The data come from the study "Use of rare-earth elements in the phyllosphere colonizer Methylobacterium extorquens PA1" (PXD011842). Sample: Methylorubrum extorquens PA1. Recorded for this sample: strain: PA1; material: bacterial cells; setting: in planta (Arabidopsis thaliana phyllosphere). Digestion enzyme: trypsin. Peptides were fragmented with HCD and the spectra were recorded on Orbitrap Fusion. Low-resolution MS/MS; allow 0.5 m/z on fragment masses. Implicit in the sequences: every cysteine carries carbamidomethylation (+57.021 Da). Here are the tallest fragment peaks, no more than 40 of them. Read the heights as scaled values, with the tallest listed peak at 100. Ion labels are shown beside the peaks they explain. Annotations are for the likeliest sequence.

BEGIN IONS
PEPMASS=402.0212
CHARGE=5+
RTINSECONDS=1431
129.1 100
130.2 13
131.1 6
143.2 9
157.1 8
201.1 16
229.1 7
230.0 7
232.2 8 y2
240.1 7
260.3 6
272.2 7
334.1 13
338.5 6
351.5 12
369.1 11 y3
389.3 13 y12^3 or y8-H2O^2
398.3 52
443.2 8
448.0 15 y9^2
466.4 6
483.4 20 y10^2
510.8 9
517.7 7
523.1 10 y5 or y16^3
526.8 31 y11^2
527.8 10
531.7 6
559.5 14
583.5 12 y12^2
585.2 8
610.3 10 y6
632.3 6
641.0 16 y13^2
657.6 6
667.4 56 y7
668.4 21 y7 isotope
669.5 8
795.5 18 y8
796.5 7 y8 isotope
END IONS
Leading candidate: IAKQEGVDLSAVKGSGPHGR
Confidence in the match: firm, 99%
Elemental formula: C85H144N28O28
Calculated monoisotopic mass: 2005.0705 Da
Bonds covered: 10 of 19
Measured neutral mass: 2005.070 Da
Residues whose order the peaks leave open: I1-V7, S15-P17, G19-R20